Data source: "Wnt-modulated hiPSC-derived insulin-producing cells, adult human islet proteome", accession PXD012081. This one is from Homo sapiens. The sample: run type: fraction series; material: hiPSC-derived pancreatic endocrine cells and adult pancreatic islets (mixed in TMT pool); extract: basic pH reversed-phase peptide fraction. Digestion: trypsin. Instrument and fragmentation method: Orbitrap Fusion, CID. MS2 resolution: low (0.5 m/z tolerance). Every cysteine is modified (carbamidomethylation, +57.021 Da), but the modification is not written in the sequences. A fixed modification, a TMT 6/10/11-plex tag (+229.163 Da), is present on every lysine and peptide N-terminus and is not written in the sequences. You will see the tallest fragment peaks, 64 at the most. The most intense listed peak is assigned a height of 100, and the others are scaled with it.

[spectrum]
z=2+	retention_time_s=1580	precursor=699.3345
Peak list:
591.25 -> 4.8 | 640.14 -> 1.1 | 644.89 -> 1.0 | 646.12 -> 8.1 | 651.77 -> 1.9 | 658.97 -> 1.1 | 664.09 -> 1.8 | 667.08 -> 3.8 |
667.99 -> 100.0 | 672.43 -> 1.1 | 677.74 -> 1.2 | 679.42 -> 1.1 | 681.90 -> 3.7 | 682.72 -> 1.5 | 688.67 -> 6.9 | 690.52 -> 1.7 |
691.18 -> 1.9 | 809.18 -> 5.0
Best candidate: MTVEEQM(+15.99)ER (prob. 0.55); or M(+15.99)TVEEQMER (prob. 0.05); or another sequence or form (prob. 0.40)
The site of the modification is ambiguous.
Fragment ions for the leading candidate: -